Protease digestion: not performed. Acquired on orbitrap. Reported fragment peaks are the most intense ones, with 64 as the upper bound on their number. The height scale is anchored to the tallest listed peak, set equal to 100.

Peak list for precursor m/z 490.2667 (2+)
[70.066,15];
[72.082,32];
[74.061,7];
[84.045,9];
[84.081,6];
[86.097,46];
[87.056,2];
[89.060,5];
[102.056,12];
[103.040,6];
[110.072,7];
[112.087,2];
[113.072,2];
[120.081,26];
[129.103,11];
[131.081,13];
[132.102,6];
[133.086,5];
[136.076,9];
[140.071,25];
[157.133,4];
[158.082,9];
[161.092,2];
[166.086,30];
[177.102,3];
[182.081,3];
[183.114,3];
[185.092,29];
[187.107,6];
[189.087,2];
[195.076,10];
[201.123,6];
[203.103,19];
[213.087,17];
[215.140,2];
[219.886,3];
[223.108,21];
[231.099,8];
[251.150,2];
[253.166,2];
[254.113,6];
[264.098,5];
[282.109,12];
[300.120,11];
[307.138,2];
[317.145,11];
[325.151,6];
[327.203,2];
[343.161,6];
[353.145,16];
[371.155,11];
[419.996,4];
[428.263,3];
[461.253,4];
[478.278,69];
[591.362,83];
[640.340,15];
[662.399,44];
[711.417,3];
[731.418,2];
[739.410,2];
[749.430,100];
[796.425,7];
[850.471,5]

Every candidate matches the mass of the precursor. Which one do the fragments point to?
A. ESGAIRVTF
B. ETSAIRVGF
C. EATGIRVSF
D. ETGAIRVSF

Which one? B, ETSAIRVGF. Matching the b and y ions to the spectrum gives 2 for A, 8 for B, 2 for C and 4 for D.

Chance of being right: 99%
Marked peaks:
166.086  y1
223.108  y2
478.278  y4
591.362  y5
662.399  y6
749.430  y7
850.471  y8
231.099  b2
461.253  y4-NH3
731.418  y7-H2O
213.087  b2-H2O
300.120  b3-H2O
371.155  b4-H2O
640.340  b6-H2O
739.410  b7-H2O
796.425  b8-H2O
102.056  a1
203.103  a2
161.092  internal TS-CO
189.087  internal TS
428.263  internal SAIR
72.082  imm. V
74.061  imm. T
84.045  imm. E-H2O
86.097  imm. L/I
112.087  imm. R-NH3
120.081  imm. F